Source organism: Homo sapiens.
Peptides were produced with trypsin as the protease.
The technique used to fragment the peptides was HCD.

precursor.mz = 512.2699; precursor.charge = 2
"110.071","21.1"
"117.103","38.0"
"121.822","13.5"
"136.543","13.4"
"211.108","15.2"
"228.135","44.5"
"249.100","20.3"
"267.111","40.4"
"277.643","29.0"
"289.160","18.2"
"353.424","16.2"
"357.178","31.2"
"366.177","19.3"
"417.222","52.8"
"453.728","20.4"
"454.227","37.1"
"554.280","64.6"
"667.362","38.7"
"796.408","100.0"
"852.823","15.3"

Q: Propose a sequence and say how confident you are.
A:
1) VQELHQGGR, probability 99%

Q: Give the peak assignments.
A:
| m/z | ion |
|---|---|
| 110.071 | immonium H |
| 211.108 | b2-NH3 |
| 228.135 | b2 |
| 277.643 | y5²⁺ |
| 289.160 | y3 |
| 357.178 | b3 |
| 417.222 | y4 |
| 453.728 | y8-H2O²⁺ |
| 454.227 | y8-NH3²⁺ |
| 554.280 | y5 |
| 667.362 | y6 |
| 796.408 | y7 |

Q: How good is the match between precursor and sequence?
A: Calculation gives m/z 512.2701, hence an error of -0.5 ppm.

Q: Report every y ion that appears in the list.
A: y3, y4, y5, y6 and y7.

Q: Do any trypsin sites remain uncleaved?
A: No site was missed.